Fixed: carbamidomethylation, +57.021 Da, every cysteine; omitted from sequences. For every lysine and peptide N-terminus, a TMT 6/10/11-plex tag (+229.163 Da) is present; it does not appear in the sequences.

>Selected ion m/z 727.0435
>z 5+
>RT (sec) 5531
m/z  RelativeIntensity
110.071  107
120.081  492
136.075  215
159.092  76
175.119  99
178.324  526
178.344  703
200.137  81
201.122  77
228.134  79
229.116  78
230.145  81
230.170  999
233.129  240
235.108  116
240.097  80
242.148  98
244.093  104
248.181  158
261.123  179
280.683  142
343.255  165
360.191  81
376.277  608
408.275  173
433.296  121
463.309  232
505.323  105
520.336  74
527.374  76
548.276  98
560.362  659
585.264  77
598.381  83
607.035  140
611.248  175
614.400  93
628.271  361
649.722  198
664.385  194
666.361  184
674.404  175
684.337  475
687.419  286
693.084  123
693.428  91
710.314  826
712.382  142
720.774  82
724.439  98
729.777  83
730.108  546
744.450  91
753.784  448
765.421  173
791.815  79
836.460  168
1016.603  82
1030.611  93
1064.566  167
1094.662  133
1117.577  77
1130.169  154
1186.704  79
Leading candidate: LKDIAGEFKEQLQALIPYVLNPSK
Confidence: 99%
Formula: C158[13C]16H284N34[15N]4O44
Theoretical neutral mass: 3630.1572 Da
Precursor mass error: +6.6 ppm
Share of listed intensity explained: 46%
Backbone bonds with an ion: 12 of 23
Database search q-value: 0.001
From protein: Atlastin-3 (ATL3, Q6DD88)
Taxon: Homo sapiens
Observed mass: 3630.181 Da
Assignments: 120.081 = immonium F, 136.075 = immonium Y, 230.170 = whole tag, 280.683 = y(3)²⁺, 343.255 = b(1), 360.191 = internal PYV, 376.277 = y(1), 408.275 = b(3)²⁺, 463.309 = y(2), 520.336 = b(6)-NH3²⁺, 560.362 = y(3), 607.035 = b(10)³⁺, 649.722 = b(11)³⁺, 674.404 = y(4), 687.419 = b(12)³⁺, 730.108 = b(13)³⁺, 753.784 = b(14)³⁺, 1030.611 = b(12)²⁺, 1094.662 = b(13)²⁺, 1130.169 = b(14)²⁺, 1186.704 = b(15)²⁺

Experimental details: The sample originates from Homo sapiens. Conditions of this sample: material: lower extremity artery. The digest was prepared with trypsin. The peptide ions were fragmented by HCD; the mass spectrometer was TripleTOF 5600.